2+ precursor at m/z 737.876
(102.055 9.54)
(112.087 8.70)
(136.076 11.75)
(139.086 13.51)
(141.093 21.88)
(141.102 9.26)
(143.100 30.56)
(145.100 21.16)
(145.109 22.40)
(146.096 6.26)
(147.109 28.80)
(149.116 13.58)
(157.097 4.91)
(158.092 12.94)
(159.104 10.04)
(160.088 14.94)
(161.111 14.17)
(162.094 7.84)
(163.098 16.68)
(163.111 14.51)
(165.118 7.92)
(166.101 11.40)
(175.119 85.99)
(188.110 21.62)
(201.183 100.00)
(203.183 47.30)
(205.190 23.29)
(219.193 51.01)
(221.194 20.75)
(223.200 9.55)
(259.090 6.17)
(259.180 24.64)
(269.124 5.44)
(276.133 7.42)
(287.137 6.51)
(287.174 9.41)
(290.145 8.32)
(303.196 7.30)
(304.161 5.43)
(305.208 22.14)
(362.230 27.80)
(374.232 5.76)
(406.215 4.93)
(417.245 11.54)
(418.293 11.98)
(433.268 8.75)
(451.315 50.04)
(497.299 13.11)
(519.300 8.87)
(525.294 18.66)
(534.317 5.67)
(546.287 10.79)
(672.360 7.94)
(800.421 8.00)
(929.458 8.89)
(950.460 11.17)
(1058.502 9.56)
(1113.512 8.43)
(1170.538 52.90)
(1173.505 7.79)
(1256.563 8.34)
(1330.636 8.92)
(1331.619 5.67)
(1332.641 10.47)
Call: [iTRAQ8plex]-GYFQEEIER
Chance of being right: 0.99
Runners-up: none in contention
PTMs: an iTRAQ 8-plex tag on the N-terminus
Molecular formula: C59[13C]7H99N16[15N]O21
Explained intensity: 25%
Protein match: Photosystem II CP47 reaction center protein (psbB, B0JLU7)
Residues: 278-286
Taxon: Microcystis aeruginosa
Observed mass: 1473.737 Da
Stretches of unproven order: none
Explained peaks:
(102.055 9.54) = immonium E
(112.087 8.70) = immonium R-NH3
(136.076 11.75) = immonium Y
(139.086 13.51) = ?
(141.093 21.88) = ?
(141.102 9.26) = ?
(143.100 30.56) = ?
(145.100 21.16) = ?
(145.109 22.40) = ?
(146.096 6.26) = ?
(147.109 28.80) = ?
(149.116 13.58) = ?
(157.097 4.91) = ?
(158.092 12.94) = y1-NH3
(159.104 10.04) = ?
(160.088 14.94) = ?
(161.111 14.17) = ?
(162.094 7.84) = ?
(163.098 16.68) = ?
(163.111 14.51) = ?
(165.118 7.92) = ?
(166.101 11.40) = ?
(175.119 85.99) = y1
(188.110 21.62) = ?
(201.183 100.00) = ?
(203.183 47.30) = ?
(205.190 23.29) = ?
(219.193 51.01) = ?
(221.194 20.75) = ?
(223.200 9.55) = ?
(259.090 6.17) = ?
(259.180 24.64) = ?
(269.124 5.44) = ?
(276.133 7.42) = ?
(287.137 6.51) = y2-NH3
(287.174 9.41) = ?
(290.145 8.32) = ?
(303.196 7.30) = ?
(304.161 5.43) = y2
(305.208 22.14) = ?
(362.230 27.80) = b1
(374.232 5.76) = ?
(406.215 4.93) = ?
(417.245 11.54) = y3
(418.293 11.98) = ?
(433.268 8.75) = ?
(451.315 50.04) = ?
(497.299 13.11) = a2
(519.300 8.87) = ?
(525.294 18.66) = b2
(534.317 5.67) = ?
(546.287 10.79) = y4
(672.360 7.94) = b3
(800.421 8.00) = b4
(929.458 8.89) = b5
(950.460 11.17) = y7
(1058.502 9.56) = b6
(1113.512 8.43) = y8
(1170.538 52.90) = ?
(1173.505 7.79) = ?
(1256.563 8.34) = ?
(1330.636 8.92) = ?
(1331.619 5.67) = ?
(1332.641 10.47) = ?

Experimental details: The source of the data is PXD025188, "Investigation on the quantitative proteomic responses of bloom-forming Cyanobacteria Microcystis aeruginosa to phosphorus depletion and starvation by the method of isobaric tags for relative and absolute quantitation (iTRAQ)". organism=Microcystis aeruginosa. Cells ground in liquid nitrogen, TCA/acetone precipitation, SDT lysis, FASP trypsin digestion, 8-plex iTRAQ labelling, pooled, SCX fractionation into 15 fractions, C18 nanoLC-MS/MS (60 min) on Q Exactive, positive mode, top-10 HCD. Sample conditions: strain: FACHB-905; material: cells; medium: BG-11 with varied phosphorus; time: 7 days; mixed conditions: phosphorus 5.4 mg/L (2 replicates), 0.054 mg/L (3 replicates), 0 mg/L (3 replicates); fraction: SCX fraction 6. Enzymatic digestion was performed using trypsin. Measured on Q Exactive HF (HCD).